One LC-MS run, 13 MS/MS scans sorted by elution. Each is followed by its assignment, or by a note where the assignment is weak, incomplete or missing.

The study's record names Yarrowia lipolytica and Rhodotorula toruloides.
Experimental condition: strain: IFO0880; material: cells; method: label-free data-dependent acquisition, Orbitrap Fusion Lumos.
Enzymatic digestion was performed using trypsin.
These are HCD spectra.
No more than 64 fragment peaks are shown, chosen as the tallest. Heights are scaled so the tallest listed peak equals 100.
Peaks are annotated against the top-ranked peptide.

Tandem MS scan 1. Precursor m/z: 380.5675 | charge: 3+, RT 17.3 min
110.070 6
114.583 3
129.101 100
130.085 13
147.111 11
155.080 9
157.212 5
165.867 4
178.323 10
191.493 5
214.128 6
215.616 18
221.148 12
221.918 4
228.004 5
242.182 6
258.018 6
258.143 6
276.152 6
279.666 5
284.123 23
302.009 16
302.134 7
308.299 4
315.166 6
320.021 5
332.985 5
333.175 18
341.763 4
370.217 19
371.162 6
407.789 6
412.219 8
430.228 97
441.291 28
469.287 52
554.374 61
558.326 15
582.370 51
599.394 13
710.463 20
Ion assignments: {"147.111": "y1 +K", "276.152": "y2 +E", "333.175": "y3 +G", "430.228": "y4 +P", "215.616": "y4²⁺", "558.326": "y5 +K", "279.666": "y5²⁺", "214.128": "b2 +GR", "370.217": "b4 +VG", "469.287": "b5 +V", "582.370": "b6 +L", "710.463": "b7 +K", "129.101": "y1-H2O", "130.085": "y1-NH3", "258.143": "y2-H2O", "315.166": "y3-H2O", "412.219": "y4-H2O", "441.291": "a5", "554.374": "a6", "155.080": "int(PG)", "284.123": "int(PGE)"}
Call: GRVGVLKPGEK
P(correct): 0.99
Cleavages seen: 8 of 10

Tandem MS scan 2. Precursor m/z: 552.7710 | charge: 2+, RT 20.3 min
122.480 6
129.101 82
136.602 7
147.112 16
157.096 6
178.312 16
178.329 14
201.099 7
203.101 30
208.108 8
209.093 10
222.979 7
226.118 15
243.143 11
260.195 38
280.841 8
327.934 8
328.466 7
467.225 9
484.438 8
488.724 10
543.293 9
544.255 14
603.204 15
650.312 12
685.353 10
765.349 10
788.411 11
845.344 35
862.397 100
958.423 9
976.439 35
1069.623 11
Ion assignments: {"147.112": "y1 +K", "260.195": "y2 +L", "650.312": "y6", "765.349": "y7 +D", "862.397": "y8 +P", "976.439": "y9 +N", "488.724": "y9²⁺", "243.143": "b2 +KN", "845.344": "b8", "958.423": "b9 +L", "129.101": "y1-H2O", "226.118": "b2-NH3", "544.255": "prec-NH3²⁺", "603.204": "int(PDGSMD)"}
Call: KNPDGSMDLK
P(correct): 0.99
Cleavages seen: 6 of 9

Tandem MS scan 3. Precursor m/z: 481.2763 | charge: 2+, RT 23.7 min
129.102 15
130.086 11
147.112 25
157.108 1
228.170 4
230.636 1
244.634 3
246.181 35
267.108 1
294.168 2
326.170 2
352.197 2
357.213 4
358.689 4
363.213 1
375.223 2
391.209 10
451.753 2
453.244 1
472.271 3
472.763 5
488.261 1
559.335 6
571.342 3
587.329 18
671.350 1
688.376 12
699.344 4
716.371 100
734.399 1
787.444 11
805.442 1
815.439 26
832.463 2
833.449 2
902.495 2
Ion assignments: {"147.112": "y1 +K", "246.181": "y2 +V", "375.223": "y3 +E", "571.342": "y5 +PV", "805.442": "y7 +AY", "391.209": "b3 +RAY", "488.261": "b4 +P", "244.634": "b4²⁺", "587.329": "b5 +V", "294.168": "b5²⁺", "716.371": "b6 +E", "358.689": "b6²⁺", "815.439": "b7 +V", "129.102": "y1-H2O", "130.086": "y1-NH3", "228.170": "y2-H2O", "357.213": "y3-H2O", "699.344": "b6-NH3", "363.213": "a3", "559.335": "a5", "688.376": "a6", "787.444": "a7", "472.271": "prec-H2O²⁺", "472.763": "prec-NH3²⁺", "326.170": "int(PVE)"}
Call: RAYPVEVK
P(correct): 0.99
Cleavages seen: 6 of 7

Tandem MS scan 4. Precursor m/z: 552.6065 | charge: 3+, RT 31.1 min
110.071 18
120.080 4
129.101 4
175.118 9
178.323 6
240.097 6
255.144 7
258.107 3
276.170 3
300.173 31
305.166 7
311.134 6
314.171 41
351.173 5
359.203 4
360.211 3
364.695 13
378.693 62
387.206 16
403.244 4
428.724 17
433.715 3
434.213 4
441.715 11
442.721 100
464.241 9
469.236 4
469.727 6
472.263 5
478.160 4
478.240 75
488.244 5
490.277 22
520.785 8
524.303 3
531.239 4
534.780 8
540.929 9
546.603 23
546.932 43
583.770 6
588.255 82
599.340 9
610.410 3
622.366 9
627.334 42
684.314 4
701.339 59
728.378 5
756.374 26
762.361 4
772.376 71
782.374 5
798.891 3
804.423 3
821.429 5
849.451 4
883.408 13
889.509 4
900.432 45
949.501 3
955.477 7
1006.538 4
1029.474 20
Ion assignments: {"175.118": "y1 +R", "531.239": "y3 +QC(+125.05)", "588.255": "y4 +G", "701.339": "y5 +I", "351.173": "y5²⁺", "772.376": "y6 +A", "900.432": "y7 +Q", "1029.474": "y8 +E", "583.770": "y9²⁺ +H", "403.244": "b3 +RVF", "490.277": "b4 +S", "627.334": "b5 +H", "314.171": "b5²⁺", "756.374": "b6 +E", "378.693": "b6²⁺", "442.721": "b7²⁺ +Q", "955.477": "b8 +A", "478.240": "b8²⁺", "534.780": "b9²⁺ +I", "684.314": "y5-NH3", "883.408": "y7-NH3", "120.080": "b2-NH3²⁺", "472.263": "b4-H2O", "305.166": "b5-H2O²⁺", "433.715": "b7-H2O²⁺", "469.236": "b8-H2O²⁺", "469.727": "b8-NH3²⁺", "599.340": "a5", "728.378": "a6", "546.603": "prec-H2O³⁺", "546.932": "prec-NH3³⁺", "240.097": "int(EQ-H2O)", "258.107": "int(EQ)", "110.071": "imm. H"}
Call: RVFSHEQAIGQC(+125.05)R
P(correct): 0.99
Cleavages seen: 9 of 12

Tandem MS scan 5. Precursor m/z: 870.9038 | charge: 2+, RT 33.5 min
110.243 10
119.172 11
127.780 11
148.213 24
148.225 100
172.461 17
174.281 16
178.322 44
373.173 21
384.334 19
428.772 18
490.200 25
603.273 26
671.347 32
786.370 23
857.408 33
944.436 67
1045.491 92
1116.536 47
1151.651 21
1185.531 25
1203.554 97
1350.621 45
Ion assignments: {"671.347": "y7", "786.370": "y8 +D", "857.408": "y9 +A", "944.436": "y10 +S", "1045.491": "y11 +T", "1116.536": "y12 +A", "1203.554": "y13 +S", "1350.621": "y14 +F", "1185.531": "y13-H2O", "373.173": "b4-H2O"}
Call: TSTTFSATSADGSSPAPR
P(correct): 0.90
Cleavages seen: 8 of 17

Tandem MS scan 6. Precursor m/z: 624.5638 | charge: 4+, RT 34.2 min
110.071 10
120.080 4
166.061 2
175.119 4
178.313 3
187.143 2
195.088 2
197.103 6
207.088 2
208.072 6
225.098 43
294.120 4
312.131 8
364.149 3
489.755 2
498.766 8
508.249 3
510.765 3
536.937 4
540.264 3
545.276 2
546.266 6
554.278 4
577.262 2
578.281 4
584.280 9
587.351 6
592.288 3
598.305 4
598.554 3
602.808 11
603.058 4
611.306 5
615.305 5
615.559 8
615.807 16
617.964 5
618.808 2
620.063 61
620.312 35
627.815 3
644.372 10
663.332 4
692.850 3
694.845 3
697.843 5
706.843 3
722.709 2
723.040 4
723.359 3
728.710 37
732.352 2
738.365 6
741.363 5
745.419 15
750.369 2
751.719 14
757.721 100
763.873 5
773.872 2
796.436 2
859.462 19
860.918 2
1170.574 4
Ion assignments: {"175.119": "y1 +R", "587.351": "y5", "644.372": "y6 +G", "745.419": "y7 +T", "859.462": "y8 +N", "498.766": "y9²⁺ +H", "1170.574": "y11 +SS", "694.845": "y13²⁺ +FA", "738.365": "y14²⁺ +S", "545.276": "y16³⁺ +SA", "860.918": "y17²⁺ +S", "728.710": "y21³⁺", "757.721": "y22³⁺ +S", "602.808": "y23⁴⁺ +H", "225.098": "b2 +SH", "312.131": "b3 +S", "510.765": "b10²⁺", "554.278": "b11²⁺ +S", "627.815": "b12²⁺ +F", "663.332": "b13²⁺ +A", "706.843": "b14²⁺ +S", "750.369": "b15²⁺ +S", "546.266": "b16³⁺ +H", "584.280": "b17³⁺ +N", "617.964": "b18³⁺ +T", "489.755": "y9-H2O²⁺", "207.088": "b2-H2O", "294.120": "b3-H2O", "618.808": "b12-H2O²⁺", "697.843": "b14-H2O²⁺", "741.363": "b15-H2O²⁺", "197.103": "a2", "620.063": "prec-H2O⁴⁺", "620.312": "prec-NH3⁴⁺", "110.071": "imm. H", "120.080": "imm. F", "603.058": "y23⁴⁺ M+1"}
Call: SHSPRPLSSASFASSHNTGPTITR
P(correct): 0.99
Cleavages seen: 16 of 23

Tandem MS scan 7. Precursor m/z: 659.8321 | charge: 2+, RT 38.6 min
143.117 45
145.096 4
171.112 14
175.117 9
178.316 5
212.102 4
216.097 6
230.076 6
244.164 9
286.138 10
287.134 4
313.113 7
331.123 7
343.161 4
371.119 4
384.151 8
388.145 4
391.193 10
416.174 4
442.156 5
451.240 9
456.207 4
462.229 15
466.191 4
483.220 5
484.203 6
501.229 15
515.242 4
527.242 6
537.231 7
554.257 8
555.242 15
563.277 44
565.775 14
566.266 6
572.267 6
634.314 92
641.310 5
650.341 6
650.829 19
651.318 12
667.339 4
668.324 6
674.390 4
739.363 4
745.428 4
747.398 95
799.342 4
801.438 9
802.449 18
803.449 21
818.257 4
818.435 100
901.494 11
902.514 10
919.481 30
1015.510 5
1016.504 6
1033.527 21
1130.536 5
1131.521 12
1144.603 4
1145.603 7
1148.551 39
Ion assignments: {"175.117": "y1 +R", "391.193": "y3 +SE", "462.229": "y4 +A", "563.277": "y5 +T", "634.314": "y6 +A", "747.398": "y7 +L", "818.435": "y8 +A", "919.481": "y9 +T", "1033.527": "y10 +N", "1148.551": "y11 +D", "171.112": "b2 +GI", "286.138": "b3 +D", "501.229": "b5 +NT", "572.267": "b6 +A", "1015.510": "b11", "287.134": "y2-NH3", "451.240": "y9-H2O²⁺", "1016.504": "y10-NH3", "1130.536": "y11-H2O", "1131.521": "y11-NH3", "565.775": "y11-H2O²⁺", "566.266": "y11-NH3²⁺", "483.220": "b5-H2O", "484.203": "b5-NH3", "554.257": "b6-H2O", "555.242": "b6-NH3", "667.339": "b7-H2O", "668.324": "b7-NH3", "739.363": "b8-NH3", "143.117": "a2", "650.829": "prec-H2O²⁺", "651.318": "prec-NH3²⁺", "216.097": "int(NT)", "230.076": "int(DN)", "313.113": "int(DNT-H2O)", "331.123": "int(DNT)", "343.161": "int(IDN)"}
Call: GIDNTALATASER
P(correct): 0.99
Cleavages seen: 11 of 12

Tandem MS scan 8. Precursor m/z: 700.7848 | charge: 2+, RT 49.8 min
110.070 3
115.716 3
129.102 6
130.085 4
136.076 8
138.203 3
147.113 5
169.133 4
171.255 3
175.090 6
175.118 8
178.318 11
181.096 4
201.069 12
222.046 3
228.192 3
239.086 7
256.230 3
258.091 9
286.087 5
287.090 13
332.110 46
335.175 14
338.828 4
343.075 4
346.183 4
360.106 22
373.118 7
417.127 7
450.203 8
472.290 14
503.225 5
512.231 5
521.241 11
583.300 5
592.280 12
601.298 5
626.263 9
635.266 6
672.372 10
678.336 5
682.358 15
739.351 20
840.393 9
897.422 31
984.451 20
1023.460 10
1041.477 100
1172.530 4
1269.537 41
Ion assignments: {"147.113": "y1 +K", "335.175": "y3 +GM", "450.203": "y4 +D", "521.241": "y5 +A", "592.280": "y6 +A", "739.351": "y7 +F", "840.393": "y8 +T", "897.422": "y9 +G", "984.451": "y10 +S", "1041.477": "y11 +G", "1269.537": "y12 +C(+125.05)", "635.266": "y12²⁺", "360.106": "b2 +MC(+125.05)", "417.127": "b3 +G", "129.102": "y1-H2O", "130.085": "y1-NH3", "503.225": "y5-H2O", "1023.460": "y11-H2O", "512.231": "y11-H2O²⁺", "626.263": "y12-H2O²⁺", "332.110": "a2", "258.091": "int(C(+125.05)G-CO)", "286.087": "int(C(+125.05)G)", "373.118": "int(C(+125.05)GS)"}
Call: MC(+125.05)GSGTFAADGMK
P(correct): 0.99
Cleavages seen: 11 of 12

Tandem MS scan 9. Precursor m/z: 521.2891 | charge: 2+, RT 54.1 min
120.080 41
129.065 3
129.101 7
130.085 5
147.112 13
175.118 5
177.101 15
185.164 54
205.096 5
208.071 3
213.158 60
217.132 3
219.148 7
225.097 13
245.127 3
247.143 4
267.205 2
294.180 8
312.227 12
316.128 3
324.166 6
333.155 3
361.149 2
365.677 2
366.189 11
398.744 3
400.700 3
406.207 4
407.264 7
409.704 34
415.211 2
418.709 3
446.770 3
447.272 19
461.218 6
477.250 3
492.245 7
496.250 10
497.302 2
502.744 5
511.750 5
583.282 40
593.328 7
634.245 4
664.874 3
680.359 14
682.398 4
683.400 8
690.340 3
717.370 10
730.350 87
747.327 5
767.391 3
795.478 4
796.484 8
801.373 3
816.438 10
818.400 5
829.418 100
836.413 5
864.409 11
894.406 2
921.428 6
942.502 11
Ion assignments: {"175.118": "y1 +R", "496.250": "y4 +GYT", "583.282": "y5 +S", "730.350": "y6 +F", "365.677": "y6²⁺", "829.418": "y7 +V", "415.211": "y7²⁺", "942.502": "y8 +L", "213.158": "b2 +VL", "312.227": "b3 +V", "406.207": "y7-H2O²⁺", "185.164": "a2", "219.148": "int(VF-CO)", "247.143": "int(VF)", "120.080": "imm. F"}
Call: VLVFSGYTR
P(correct): 0.99
Cleavages seen: 6 of 8

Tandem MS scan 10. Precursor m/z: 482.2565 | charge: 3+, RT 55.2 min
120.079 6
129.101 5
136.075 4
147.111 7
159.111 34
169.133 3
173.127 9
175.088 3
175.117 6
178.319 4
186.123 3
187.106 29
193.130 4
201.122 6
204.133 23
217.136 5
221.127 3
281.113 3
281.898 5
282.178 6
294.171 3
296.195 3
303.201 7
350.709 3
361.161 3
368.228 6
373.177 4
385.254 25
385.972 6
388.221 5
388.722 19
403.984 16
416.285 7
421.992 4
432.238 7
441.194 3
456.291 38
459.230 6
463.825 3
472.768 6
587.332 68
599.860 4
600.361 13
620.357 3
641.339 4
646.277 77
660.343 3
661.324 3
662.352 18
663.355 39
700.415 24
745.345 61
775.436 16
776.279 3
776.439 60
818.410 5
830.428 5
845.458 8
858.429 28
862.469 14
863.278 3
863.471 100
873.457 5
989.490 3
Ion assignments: {"175.117": "y1 +R", "385.254": "y3 +PL", "193.130": "y3²⁺", "456.291": "y4 +A", "587.332": "y5 +M", "294.171": "y5²⁺", "700.415": "y6 +L", "350.709": "y6²⁺", "646.277": "b6", "745.345": "b7 +V", "858.429": "b8 +L", "368.228": "y3-NH3", "830.428": "a8", "282.178": "int(APL)"}
Call: RESASDVLMAPLR
P(correct): 0.99
Cleavages seen: 6 of 12

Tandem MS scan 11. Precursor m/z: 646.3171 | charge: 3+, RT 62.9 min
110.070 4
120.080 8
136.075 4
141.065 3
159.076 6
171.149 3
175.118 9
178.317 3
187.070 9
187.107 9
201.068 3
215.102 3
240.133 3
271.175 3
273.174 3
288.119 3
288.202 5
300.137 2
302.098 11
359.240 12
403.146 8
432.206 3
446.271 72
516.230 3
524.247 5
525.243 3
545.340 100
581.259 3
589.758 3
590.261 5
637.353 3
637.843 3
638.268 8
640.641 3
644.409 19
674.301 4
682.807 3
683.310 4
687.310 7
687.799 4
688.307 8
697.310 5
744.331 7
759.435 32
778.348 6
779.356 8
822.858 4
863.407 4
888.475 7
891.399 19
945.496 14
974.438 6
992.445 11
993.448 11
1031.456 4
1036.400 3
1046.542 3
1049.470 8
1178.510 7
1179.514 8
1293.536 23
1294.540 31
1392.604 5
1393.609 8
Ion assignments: {"175.118": "y1 +R", "288.202": "y2 +I", "359.240": "y3 +A", "446.271": "y4 +S", "545.340": "y5 +V", "273.174": "y5²⁺", "644.409": "y6 +V", "759.435": "y7 +D", "888.475": "y8 +E", "945.496": "y9 +G", "1046.542": "y10 +T", "524.247": "b5", "687.310": "b6 +Y", "744.331": "b7 +G", "891.399": "b8 +F", "992.445": "b9 +T", "1049.470": "b10 +G", "1178.510": "b11 +E", "589.758": "b11²⁺", "1293.536": "b12 +D", "1392.604": "b13 +V", "271.175": "y2-NH3", "240.133": "b3-H2O", "974.438": "b9-H2O", "1031.456": "b10-H2O", "516.230": "b10-H2O²⁺", "638.268": "b12-H2O²⁺", "687.799": "b13-H2O²⁺", "863.407": "a8", "640.641": "prec-NH3³⁺", "141.065": "int(TG-H2O)", "159.076": "int(TG)", "187.070": "int(GE)", "187.107": "int(VS)", "215.102": "int(DV)", "288.119": "int(TGE)", "302.098": "int(GED)", "403.146": "int(TGED)", "110.070": "imm. H", "120.080": "imm. F", "136.075": "imm. Y", "993.448": "b9 M+1", "1179.514": "b11 M+1", "1294.540": "b12 M+1", "1393.609": "b13 M+1"}
Call: GSIEHYGFTGEDVVSAIR
P(correct): 0.99
Cleavages seen: 13 of 17

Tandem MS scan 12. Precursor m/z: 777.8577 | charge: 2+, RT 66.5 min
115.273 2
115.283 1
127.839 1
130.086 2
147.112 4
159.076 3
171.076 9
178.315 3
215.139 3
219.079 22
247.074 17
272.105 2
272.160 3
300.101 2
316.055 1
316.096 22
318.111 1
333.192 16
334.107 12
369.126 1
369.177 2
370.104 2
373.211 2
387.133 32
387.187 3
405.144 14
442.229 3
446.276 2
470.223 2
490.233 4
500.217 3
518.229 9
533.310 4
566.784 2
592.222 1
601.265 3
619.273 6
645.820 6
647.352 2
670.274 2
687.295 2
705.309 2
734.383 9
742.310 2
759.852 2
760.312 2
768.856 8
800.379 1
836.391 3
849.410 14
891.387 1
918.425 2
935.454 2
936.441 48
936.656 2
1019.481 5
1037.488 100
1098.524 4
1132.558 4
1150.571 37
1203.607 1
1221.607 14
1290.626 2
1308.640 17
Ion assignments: {"147.112": "y1 +K", "333.192": "y2 +W", "446.276": "y3 +I", "533.310": "y4 +S", "647.352": "y5 +N", "734.383": "y6 +S", "849.410": "y7 +D", "936.441": "y8 +S", "1037.488": "y9 +T", "1150.571": "y10 +L", "1221.607": "y11 +A", "1308.640": "y12 +S", "247.074": "b2 +DM", "334.107": "b3 +S", "405.144": "b4 +A", "518.229": "b5 +L", "619.273": "b6 +T", "130.086": "y1-NH3", "918.425": "y8-H2O", "1019.481": "y9-H2O", "1132.558": "y10-H2O", "566.784": "y10-H2O²⁺", "1203.607": "y11-H2O", "1290.626": "y12-H2O", "645.820": "y12-H2O²⁺", "316.096": "b3-H2O", "387.133": "b4-H2O", "500.217": "b5-H2O", "601.265": "b6-H2O", "219.079": "a2", "490.233": "a5", "768.856": "prec-H2O²⁺", "159.076": "int(SA)", "215.139": "int(LT)", "272.160": "int(SAL)"}
Call: DMSALTSDSNSIWK
P(correct): 0.99
Cleavages seen: 12 of 13

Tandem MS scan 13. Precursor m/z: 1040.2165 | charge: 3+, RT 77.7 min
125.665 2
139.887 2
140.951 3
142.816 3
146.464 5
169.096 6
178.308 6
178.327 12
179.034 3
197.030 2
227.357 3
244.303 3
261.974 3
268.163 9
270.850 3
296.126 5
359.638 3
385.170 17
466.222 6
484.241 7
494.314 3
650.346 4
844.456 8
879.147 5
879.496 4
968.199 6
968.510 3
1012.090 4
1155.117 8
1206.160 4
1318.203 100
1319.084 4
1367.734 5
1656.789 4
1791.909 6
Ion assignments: {"650.346": "y6", "844.456": "y8 +PP", "1155.117": "y21²⁺", "1318.203": "y24²⁺ +PQT", "1367.734": "y25²⁺ +V", "385.170": "b4", "484.241": "b5 +V", "296.126": "b3-H2O", "466.222": "b5-H2O", "169.096": "int(PA)", "268.163": "int(PAV)"}
Call: DTPAVPQTPLVSQSDRELLNLPPPPPPDK
P(correct): 0.60
Not ruled out: another sequence or form (prob. 0.40)